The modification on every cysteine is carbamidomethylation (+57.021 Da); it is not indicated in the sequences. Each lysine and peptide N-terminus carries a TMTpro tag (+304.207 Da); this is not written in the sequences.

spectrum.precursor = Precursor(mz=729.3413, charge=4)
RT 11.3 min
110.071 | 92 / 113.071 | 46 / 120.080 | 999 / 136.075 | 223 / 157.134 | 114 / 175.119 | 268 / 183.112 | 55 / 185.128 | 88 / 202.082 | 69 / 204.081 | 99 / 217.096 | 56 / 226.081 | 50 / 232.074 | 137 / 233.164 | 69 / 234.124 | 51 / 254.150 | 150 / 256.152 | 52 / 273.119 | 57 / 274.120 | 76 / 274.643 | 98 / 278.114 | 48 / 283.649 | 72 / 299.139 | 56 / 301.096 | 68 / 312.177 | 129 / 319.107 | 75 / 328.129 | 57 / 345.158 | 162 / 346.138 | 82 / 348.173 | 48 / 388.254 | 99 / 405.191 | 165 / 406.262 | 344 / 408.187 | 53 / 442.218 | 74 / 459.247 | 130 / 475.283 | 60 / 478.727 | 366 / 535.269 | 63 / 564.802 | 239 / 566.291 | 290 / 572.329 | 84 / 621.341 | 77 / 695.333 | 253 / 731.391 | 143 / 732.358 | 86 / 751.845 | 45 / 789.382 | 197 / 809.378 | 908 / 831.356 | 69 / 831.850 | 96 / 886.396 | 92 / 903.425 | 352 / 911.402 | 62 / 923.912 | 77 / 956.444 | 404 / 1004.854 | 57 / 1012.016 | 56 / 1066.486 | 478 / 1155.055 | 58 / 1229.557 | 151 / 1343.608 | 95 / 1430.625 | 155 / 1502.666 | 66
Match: TCENFLALCASNYYNGCIFHR (very strong)
PTMs: only the fixed ones
Formula: C121[13C]7H189N33[15N]2O37S3
Theoretical neutral mass: 2913.3321 Da
Matched intensity: 72%
Cleavages seen: 17 of 20
Protein: Peptidyl-prolyl cis-trans isomerase-like 3 (PPIL3, Q9H2H8)
Taxon: Homo sapiens
Marked peaks: 110.07 (imm(H)), 120.08 (imm(F)), 136.08 (imm(Y)), 157.13 (int. LA-CO), 175.12 (y1), 185.13 (int. LA), 202.08 (int. SN), 204.08 (int. CA-CO), 232.07 (int. CA), 273.12 (int. ASN), 274.12 (int. LC), 278.11 (int. NY), 301.10 (int. CAS-H2O), 312.18 (y2), 319.11 (int. CAS), 345.16 (int. ALC), 406.26 (b1), 442.22 (y3-NH3), 459.25 (y3), 566.29 (b2), 572.33 (y4), 695.33 (b3), 732.36 (y5), 789.38 (y6), 809.38 (b4), 831.36 (y13²⁺), 886.40 (y7-NH3), 903.43 (y7), 956.44 (b5), 1066.49 (y8), 1229.56 (y9), 1343.61 (y10), 1430.63 (y11)

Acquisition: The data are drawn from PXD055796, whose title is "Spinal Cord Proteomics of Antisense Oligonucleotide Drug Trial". The sample was prepared from Homo sapiens. Post-mortem spinal cord tissue from C9orf72 ALS patients treated with the antisense oligonucleotide BIIB078, untreated C9orf72 ALS cases and controls was profiled by global proteomics to assess target engagement and proteome changes. Samples were TMT-multiplexed in two batches, each fractionated offline by high-pH reversed-phase chromatography. Experimental condition: run type: fraction series; material: spinal cord tissue; extract: high-pH reversed-phase peptide fraction; fraction: 05. Proteolysis: trypsin. Instrument = Orbitrap Astral; fragmentation = HCD.